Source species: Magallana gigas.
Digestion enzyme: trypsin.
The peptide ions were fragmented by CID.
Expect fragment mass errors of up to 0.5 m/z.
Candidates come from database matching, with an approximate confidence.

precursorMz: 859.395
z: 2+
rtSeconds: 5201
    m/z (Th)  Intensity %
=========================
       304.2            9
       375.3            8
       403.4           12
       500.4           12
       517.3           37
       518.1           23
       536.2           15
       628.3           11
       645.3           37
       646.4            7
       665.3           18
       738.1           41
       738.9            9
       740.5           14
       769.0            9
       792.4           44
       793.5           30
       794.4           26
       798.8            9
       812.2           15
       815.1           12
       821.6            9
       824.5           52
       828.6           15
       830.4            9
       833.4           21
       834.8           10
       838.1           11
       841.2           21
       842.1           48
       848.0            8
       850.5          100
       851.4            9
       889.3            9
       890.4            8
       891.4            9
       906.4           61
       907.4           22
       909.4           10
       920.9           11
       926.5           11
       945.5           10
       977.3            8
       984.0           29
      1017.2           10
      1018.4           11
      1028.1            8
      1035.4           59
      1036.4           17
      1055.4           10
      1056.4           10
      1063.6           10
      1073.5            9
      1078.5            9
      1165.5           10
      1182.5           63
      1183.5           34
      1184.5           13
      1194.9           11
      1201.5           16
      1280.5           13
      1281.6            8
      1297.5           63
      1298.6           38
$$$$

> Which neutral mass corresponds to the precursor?
Multiplying (m/z − 1.00728) by 2 gives a neutral mass of 1716.775 Da.

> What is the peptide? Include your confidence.
YGTVDFENFQNQQK (99%)

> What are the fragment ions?
517.3: y4, 645.3: y5, 792.4: y6, 906.4: y7, 1035.4: y8, 1182.5: y9, 1297.5: y10, 536.2: b5, 812.2: b7, 926.5: b8, 1073.5: b9, 1201.5: b10, 889.3: y7-NH3, 1165.5: y9-NH3, 1280.5: y10-NH3, 665.3: b6-H2O, 909.4: b8-NH3, 1055.4: b9-H2O, 1056.4: b9-NH3, 850.5: precursor-H2O²⁺, 646.4: y5 iso1, 907.4: y7 iso1, 1036.4: y8 iso1, 1183.5: y9 iso1, 1281.6: y10-NH3 iso1, 1298.6: y10 iso1

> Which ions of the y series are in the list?
y4, y5, y6, y7, y8, y9 and y10.

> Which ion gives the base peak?
m/z 850.5 = precursor-H2O²⁺; the whole peptide after loss of water.

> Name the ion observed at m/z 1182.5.
The ion y9 gives the peak at m/z 1182.5; it corresponds to the last 9 residues (FENFQNQQK), charge 1+.